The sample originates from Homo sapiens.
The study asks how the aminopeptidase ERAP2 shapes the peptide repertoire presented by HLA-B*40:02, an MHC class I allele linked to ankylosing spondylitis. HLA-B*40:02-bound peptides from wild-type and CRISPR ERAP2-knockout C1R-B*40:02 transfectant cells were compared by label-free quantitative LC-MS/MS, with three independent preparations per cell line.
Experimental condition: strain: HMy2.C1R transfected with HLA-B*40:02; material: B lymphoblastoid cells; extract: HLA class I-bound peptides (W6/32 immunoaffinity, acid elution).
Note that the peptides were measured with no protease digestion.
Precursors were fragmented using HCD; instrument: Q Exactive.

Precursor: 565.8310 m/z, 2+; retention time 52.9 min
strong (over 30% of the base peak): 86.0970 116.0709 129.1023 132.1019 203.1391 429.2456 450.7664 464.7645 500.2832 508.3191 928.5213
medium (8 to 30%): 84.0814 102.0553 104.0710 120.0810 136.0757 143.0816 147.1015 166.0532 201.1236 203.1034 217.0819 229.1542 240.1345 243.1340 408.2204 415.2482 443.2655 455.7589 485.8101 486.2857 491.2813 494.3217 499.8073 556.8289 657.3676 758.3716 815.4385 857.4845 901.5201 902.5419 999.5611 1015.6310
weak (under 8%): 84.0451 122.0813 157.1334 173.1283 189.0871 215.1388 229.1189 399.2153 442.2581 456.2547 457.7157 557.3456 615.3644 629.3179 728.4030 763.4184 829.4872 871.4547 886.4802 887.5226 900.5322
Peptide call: KERSGVSLAAL (confidence 90%)
Chemical formula: C48H87N15O16; Precursor error: +1.7 ppm; Matched intensity: 52%; Cleavages seen: 4 of 10; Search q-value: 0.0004; Observed mass: 1129.647 Da
Fragment annotation:
84.0451  imm E-18
84.0814  imm K-17
86.0970  imm L/I
102.0553  imm E
132.1019  y1
143.0816  AA internal
173.1283  SL-28 internal
201.1236  SL internal
203.1391  y2
240.1345  b2-18
429.2456  b8^2+
455.7589  b9-18^2+
456.2547  b9-17^2+
464.7645  b9^2+
491.2813  b10-18^2+
500.2832  b10^2+
556.8289  p-18^2+
657.3676  b6
829.4872  a8
857.4845  b8
900.5322  a9
928.5213  b9
999.5611  b10